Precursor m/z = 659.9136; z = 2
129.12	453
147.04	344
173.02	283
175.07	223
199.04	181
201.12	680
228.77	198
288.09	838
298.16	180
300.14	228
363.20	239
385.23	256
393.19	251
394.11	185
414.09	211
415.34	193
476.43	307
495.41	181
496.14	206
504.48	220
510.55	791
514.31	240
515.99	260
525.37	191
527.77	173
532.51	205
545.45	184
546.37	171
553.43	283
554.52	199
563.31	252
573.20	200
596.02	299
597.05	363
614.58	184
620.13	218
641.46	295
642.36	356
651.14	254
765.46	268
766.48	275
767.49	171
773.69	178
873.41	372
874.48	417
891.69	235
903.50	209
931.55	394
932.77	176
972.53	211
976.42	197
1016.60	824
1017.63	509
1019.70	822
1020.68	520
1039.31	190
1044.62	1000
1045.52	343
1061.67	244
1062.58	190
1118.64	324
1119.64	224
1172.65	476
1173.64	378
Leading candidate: SIVPRPPPSLKK
Probability correct: 99%
Chemical formula: C61H107N17O15
Precursor mass error: -0.5 ppm
Order not shown by the fragments: S1-I2, P4-R5, P6-S9
Annotation:
129.12	453 y(1)-H2O+
147.04	344 y(1)+
173.02	283 a(2)+
175.07	223 ?
199.04	181 ?
201.12	680 b(2)+
228.77	198 ?
288.09	838 ?
298.16	180 ?
300.14	228 b(3)+
363.20	239 ?
385.23	256 ?
393.19	251 ?
394.11	185 ?
414.09	211 ?
415.34	193 ?
476.43	307 ?
495.41	181 ?
496.14	206 ?
504.48	220 ?
510.55	791 y(9)++
514.31	240 ?
515.99	260 ?
525.37	191 a(5)+
527.77	173 ?
532.51	205 ?
545.45	184 ?
546.37	171 ?
553.43	283 b(5)+
554.52	199 ?
563.31	252 ?
573.20	200 ?
596.02	299 ?
597.05	363 ?
614.58	184 ?
620.13	218 ?
641.46	295 ?
642.36	356 ?
651.14	254 p-H2O++
765.46	268 ?
766.48	275 y(7)+
767.49	171 y(7)+ isotope
773.69	178 ?
873.41	372 ?
874.48	417 ?
891.69	235 ?
903.50	209 ?
931.55	394 b(9)+
932.77	176 ?
972.53	211 ?
976.42	197 ?
1016.60	824 ?
1017.63	509 ?
1019.70	822 y(9)+
1020.68	520 y(9)+ isotope
1039.31	190 ?
1044.62	1000 b(10)+
1045.52	343 b(10)+ isotope
1061.67	244 ?
1062.58	190 ?
1118.64	324 y(10)+
1119.64	224 y(10)+ isotope
1172.65	476 b(11)+
1173.64	378 b(11)+ isotope

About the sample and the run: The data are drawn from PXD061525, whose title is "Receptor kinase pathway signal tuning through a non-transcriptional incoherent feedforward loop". Species of origin: Arabidopsis thaliana. The sample: treatment: CLE45 peptide; material: roots; dose: 20 nM; time: 3 h treatment; extract: anti-GFP immunoprecipitate, gel lane 15-250 kDa. Peptides were generated by digestion with trypsin. The instrument used was Orbitrap Fusion. Low-resolution MS/MS; allow 0.5 m/z on fragment masses.